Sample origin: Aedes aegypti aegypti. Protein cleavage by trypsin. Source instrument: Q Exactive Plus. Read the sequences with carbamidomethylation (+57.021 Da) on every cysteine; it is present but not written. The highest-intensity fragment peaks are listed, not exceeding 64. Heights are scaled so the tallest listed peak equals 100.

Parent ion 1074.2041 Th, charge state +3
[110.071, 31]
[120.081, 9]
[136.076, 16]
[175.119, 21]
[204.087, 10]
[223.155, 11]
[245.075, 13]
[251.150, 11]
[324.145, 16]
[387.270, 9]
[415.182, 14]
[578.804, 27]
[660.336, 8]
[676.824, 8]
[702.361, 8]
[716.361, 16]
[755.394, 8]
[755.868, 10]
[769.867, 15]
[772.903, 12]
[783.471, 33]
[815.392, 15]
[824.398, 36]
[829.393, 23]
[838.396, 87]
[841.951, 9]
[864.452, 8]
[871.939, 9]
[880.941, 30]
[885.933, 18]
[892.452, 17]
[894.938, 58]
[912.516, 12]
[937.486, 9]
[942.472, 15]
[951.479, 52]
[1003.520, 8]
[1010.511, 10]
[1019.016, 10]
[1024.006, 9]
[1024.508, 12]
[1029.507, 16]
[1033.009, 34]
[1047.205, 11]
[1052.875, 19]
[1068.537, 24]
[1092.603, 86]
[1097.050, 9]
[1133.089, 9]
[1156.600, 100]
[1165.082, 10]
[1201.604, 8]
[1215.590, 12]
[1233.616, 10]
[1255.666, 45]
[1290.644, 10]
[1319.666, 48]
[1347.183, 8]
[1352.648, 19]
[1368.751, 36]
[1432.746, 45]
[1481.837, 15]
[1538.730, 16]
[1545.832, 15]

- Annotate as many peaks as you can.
  - y1 +R, 175.119
- y3 +IV, 387.270
- y7, 783.471
- y8 +E, 912.516
- y10 +PM(ox), 1156.600
- y10++, 578.804
- y11 +Y, 1319.666
- y11++, 660.336
- y12 +I, 1432.746
- y13 +I, 1545.832
- y14++ +H, 841.951
- y16++ +HW, 1003.520
- y18++ +HW, 1165.082
- y19++ +H, 1233.616
- y21++ +NL, 1347.183
- b2 +ED, 245.075
- b4 +IG, 415.182
- b7 +INL, 755.394
- b8 +H, 892.452
- b9 +H, 1029.507
- b10 +W, 1215.590
- b11 +H, 1352.648
- b11++, 676.824
- b12 +W, 1538.730
- b12++, 769.867
- b13++ +H, 838.396
- b14++ +I, 894.938
- b15++ +I, 951.479
- b16++ +Y, 1033.009
- y10-CH4SO, 1092.603
- y11-CH4SO, 1255.666
- y12-CH4SO, 1368.751
- y13-CH4SO, 1481.837
- y18-CH4SO++, 1133.089
- b13-H2O++, 829.393
- b14-H2O++, 885.933
- b15-H2O++, 942.472
- b16-H2O++, 1024.006
- b16-NH3++, 1024.508
- a8, 864.452
- parent-CH4SO+++, 1052.875
- parent-NH3+++, 1068.537
- internal-LH-CO, 223.155
- internal-LH, 251.150
- internal-HW, 324.145
- immonium H, 110.071
- immonium Y, 136.076

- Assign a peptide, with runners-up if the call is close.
  1. EDIGINLHHWHWHIIYPM(ox)EGPIEIVR | 0.95

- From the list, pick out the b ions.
  b2, b4, b7, b8, b9, b10, b11, b12, b13, b14, b15 and b16.

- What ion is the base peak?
  m/z 1156.600 corresponds to y10, i.e. the last 10 residues (PMEGPIEIVR), charge 1+.

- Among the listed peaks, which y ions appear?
  y1, y3, y7, y8, y10, y11, y12, y13, y14, y16, y18, y19 and y21.